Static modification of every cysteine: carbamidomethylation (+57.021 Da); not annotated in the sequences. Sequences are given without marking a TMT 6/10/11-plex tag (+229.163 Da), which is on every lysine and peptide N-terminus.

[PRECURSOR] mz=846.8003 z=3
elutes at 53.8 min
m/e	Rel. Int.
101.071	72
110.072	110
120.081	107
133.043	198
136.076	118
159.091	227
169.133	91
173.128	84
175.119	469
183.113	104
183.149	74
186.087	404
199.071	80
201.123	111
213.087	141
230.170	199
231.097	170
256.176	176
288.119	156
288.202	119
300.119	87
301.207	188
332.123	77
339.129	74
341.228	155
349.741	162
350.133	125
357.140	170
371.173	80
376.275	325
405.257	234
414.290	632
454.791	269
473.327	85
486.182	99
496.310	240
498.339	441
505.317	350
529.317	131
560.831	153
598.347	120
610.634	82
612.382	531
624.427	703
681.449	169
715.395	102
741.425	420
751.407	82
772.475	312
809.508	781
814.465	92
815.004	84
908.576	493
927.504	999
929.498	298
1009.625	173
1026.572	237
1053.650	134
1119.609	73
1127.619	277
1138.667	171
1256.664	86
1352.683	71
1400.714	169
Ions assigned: 175.119 y1 +R, 288.202 y2 +I, 498.339 y4 +PI, 612.382 y5 +N, 741.425 y6 +E, 927.504 y7 +W, 1026.572 y8 +V, 1127.619 y9 +T, 1256.664 y10 +E, 1400.714 y12 +GS, 301.207 b1 +A, 414.290 b2 +L, 624.427 b4 +PI, 681.449 b5 +G, 809.508 b6 +Q, 908.576 b7 +V, 1009.625 b8 +T, 1138.667 b9 +E, 173.128 int(VT-CO), 183.113 int(VT-H2O), 186.087 int(GQ), 201.123 int(VT), 213.087 int(TE-H2O), 231.097 int(TE), 288.119 int(TEG), 101.071 immonium Q, 159.091 immonium W, 230.170 tag ion
Hits: {"ALPIGQVTEGSETVWENPIIR": "confident, 99%"}
Chemical formula: C111[13C]4H185N28[15N]O35 | Bond coverage: 17 of 20 | Order not fixed by the main ion series: P3-I4, G10-S11, P18-I19

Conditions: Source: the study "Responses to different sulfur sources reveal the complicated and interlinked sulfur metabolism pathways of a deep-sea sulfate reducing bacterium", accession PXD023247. Sample from Oceanidesulfovibrio marinus. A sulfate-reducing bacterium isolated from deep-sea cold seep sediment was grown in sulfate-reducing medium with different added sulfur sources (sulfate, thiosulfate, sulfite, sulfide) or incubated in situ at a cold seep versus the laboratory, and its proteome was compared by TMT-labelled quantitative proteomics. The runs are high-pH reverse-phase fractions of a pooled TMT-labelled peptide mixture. Recorded for this sample: run type: fraction series; strain: CS1; material: cells. Peptides were generated by digestion with trypsin. Tandem mass spectra were obtained on Q Exactive Plus by means of HCD fragmentation.